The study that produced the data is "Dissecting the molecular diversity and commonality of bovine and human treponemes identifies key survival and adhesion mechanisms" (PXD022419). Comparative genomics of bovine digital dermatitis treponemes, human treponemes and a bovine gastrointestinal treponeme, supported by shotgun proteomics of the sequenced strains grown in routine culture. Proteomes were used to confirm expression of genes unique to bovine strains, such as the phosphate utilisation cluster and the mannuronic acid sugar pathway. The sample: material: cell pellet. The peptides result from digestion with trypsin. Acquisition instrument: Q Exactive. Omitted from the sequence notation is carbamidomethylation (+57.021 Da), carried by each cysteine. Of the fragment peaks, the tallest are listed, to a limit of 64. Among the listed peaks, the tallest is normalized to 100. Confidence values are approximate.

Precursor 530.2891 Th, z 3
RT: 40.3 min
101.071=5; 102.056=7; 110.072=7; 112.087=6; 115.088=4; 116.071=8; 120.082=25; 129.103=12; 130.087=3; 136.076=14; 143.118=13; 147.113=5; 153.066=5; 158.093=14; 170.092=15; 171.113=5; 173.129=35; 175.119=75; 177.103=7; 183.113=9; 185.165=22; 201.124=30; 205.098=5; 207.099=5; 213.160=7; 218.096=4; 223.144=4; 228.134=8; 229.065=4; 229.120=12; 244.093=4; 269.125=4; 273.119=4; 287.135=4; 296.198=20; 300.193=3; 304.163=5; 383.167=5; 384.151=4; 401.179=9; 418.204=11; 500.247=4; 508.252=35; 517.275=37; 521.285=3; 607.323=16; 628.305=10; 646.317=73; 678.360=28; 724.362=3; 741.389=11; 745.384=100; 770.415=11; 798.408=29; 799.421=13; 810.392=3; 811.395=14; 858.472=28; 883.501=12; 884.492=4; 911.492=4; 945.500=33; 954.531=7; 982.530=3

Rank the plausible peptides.
VIRNEEGIAVGFER
Match confidence: 99%

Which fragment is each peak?
  745.384 y13²⁺
  175.119 y1
  508.252 y4
  798.408 b7
  678.360 y6
  120.082 F immonium
  185.165 a2
  607.323 y5
  158.093 y1-NH3
  143.118 int GI-CO
  883.501 a8
  770.415 a7
  741.389 b6
  228.134 int AVG
  213.160 b2
  102.056 E immonium
  177.103 int GF-CO
  112.087 R-NH3 immonium
  205.098 int GF
  304.163 y2
  171.113 int GI
  911.492 b8
  287.135 y2-NH3
  244.093 int NE
  724.362 b6-NH3
  982.530 b9
Likely also present: LSIVEVQDR, 2+, precursor 529.80. Ions: b2 201.124, y3 418.204, y4 517.275, y5 646.317, y7 858.472, y8 945.500